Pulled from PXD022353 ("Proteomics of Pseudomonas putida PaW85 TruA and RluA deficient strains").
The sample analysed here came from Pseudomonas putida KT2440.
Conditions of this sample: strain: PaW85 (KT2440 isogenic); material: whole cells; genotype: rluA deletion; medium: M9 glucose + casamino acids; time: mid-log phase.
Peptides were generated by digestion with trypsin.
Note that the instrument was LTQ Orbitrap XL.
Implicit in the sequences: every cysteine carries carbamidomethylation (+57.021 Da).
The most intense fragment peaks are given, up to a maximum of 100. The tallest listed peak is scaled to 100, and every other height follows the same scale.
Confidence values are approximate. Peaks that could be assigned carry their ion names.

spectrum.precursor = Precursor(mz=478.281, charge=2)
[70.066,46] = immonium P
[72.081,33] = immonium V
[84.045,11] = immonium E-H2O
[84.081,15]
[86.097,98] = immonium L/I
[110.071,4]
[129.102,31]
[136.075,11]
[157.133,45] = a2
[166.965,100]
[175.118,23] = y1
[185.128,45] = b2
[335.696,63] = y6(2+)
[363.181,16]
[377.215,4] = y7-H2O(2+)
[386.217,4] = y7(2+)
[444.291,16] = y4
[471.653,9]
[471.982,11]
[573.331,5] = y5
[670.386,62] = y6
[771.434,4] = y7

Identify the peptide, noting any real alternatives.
{"ALTPEAVVR": "near certain"}

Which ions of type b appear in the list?
b2.